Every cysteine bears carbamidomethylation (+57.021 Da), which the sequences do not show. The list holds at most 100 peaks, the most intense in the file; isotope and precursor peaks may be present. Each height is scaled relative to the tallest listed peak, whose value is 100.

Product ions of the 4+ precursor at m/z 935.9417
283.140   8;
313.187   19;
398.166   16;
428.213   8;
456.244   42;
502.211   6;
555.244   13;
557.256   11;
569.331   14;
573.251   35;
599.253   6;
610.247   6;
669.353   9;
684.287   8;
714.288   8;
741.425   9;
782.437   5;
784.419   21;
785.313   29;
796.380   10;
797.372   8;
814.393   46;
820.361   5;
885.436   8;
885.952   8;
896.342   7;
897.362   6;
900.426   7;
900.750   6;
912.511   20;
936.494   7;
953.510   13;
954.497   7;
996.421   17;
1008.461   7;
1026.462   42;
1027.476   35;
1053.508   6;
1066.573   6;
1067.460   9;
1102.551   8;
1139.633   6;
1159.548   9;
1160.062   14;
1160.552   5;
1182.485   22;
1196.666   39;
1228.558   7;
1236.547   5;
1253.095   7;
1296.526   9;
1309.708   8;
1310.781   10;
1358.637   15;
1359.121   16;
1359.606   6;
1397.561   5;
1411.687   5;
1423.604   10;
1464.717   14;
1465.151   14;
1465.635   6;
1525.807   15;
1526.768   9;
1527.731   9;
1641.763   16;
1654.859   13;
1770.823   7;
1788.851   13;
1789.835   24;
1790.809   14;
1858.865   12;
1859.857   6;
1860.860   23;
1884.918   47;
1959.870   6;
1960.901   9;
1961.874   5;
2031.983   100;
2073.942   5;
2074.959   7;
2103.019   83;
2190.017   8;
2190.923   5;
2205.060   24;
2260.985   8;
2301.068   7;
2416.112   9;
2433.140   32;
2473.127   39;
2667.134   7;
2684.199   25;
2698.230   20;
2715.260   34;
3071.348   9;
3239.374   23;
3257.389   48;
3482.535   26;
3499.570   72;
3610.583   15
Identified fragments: 456.244 -> y4, 569.331 -> y5 +L, 784.419 -> y7 +SQ, 912.511 -> y8 +K, 1139.633 -> y10 +NL, 1196.666 -> y11 +G, 1525.807 -> y14 +SEL, 1654.859 -> y15 +E, 885.436 -> y16²⁺ +D, 1884.918 -> y17 +D, 2031.983 -> y18 +F, 2103.019 -> y19 +A, 1102.551 -> y20²⁺ +T, 1159.548 -> y21²⁺ +N, 2433.140 -> y22 +D, 2715.260 -> y25 +PNA, 3499.570 -> y32, 313.187 -> b3 +IQA, 428.213 -> b4 +D, 557.256 -> b5 +E, 814.393 -> b7 +KE, 1026.462 -> b9 +PD, 2301.068 -> y21-NH3, 2416.112 -> y22-NH3, 2698.230 -> y25-NH3, 3482.535 -> y32-NH3, 3610.583 -> y33-NH3, 796.380 -> b7-H2O, 797.372 -> b7-NH3, 1008.461 -> b9-H2O, 283.140 -> internal-PNA, 398.166 -> internal-DPNA, 502.211 -> internal-DEKE, 610.247 -> internal-PDPNAD
Interpretation: IQADEKEPDPNADNTAFDDESELGNLKSQLPDPK (prob. 0.99)
Modified residues: none; Theoretical neutral mass: 3739.7337 Da; Share of listed intensity explained: 51%; Protein: Ubiquitin-activating enzyme E1 1 (SMACR_01774, A0A8S9A3E3); Neutral mass: 3739.738 Da

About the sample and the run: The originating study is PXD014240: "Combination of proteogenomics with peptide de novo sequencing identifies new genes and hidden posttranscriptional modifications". The sample derives from Sordaria macrospora. The digestion used trypsin.